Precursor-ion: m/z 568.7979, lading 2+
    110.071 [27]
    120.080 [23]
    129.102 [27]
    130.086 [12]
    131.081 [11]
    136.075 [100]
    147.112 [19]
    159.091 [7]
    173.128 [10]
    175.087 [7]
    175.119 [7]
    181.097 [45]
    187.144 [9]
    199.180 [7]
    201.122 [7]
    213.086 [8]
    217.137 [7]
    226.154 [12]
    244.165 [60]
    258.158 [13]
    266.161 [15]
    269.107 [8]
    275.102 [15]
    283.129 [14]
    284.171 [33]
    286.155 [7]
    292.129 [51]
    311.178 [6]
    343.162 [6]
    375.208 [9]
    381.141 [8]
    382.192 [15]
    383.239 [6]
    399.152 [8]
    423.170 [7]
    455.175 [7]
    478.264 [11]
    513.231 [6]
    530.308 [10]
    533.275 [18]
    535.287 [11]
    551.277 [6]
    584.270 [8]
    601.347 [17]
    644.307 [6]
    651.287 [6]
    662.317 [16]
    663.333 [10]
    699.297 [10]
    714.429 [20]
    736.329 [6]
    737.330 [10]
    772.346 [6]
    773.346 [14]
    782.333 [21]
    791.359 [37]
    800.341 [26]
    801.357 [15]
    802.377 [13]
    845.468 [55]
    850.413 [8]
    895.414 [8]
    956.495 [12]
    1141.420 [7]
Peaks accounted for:
147.112,y1 +K
284.171,y2 +H
383.239,y3 +V
530.308,y4 +F
601.347,y5 +A
714.429,y6 +L
845.468,y7 +M
292.129,b2 +YQ
423.170,b3 +M
129.102,y1-H2O
130.086,y1-NH3
266.161,y2-H2O
956.495,y8-NH3
275.102,b2-NH3
737.330,b6-NH3
110.071,Imm-H
120.080,Imm-F
136.075,Imm-Y
Call: YQMLAFVHK (very strong)
Mods: none; Formula: C54H81N13O12S; Theoretical neutral mass: 1135.5848 Da; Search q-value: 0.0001; Source protein: ARF GTPase-activating protein GIT1 (GIT1, Q9Y2X7); Protein positions: 111-119; Measured neutral mass: 1135.581 Da; Stretches of unproven order: Y1-Q2

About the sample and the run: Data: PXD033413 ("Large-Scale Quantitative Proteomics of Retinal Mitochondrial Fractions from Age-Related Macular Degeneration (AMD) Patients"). organism=Homo sapiens. Sample conditions: material: retinal pigment epithelium, organelle-enriched fraction; clinical group: no AMD (Minnesota Grading System stage 1). The peptides result from digestion with trypsin. Acquired on Orbitrap Fusion Lumos.